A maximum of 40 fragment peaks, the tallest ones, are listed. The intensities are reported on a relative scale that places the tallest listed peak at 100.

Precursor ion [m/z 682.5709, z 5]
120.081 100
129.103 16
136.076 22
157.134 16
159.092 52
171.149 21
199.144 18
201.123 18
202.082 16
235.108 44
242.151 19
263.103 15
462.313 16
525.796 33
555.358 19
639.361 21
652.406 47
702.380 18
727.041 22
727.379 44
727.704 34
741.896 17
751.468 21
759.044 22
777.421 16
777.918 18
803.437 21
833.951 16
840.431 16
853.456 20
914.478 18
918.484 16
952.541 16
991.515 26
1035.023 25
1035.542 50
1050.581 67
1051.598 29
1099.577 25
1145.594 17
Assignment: KVVDPIVSNFLQSFETAIEHNKEVEPLLGR
Assignment confidence: possible
Precursor neutral mass: 3407.818 Da
Fragment ions: imm. F (120.081), y5 (555.358), b7 (751.468), y15^2 (853.456), b9 (952.541), y17^2 (991.515), y18^2 (1035.023)

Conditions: The sample derives from Homo sapiens. enzyme=trypsin. Fragmented by HCD.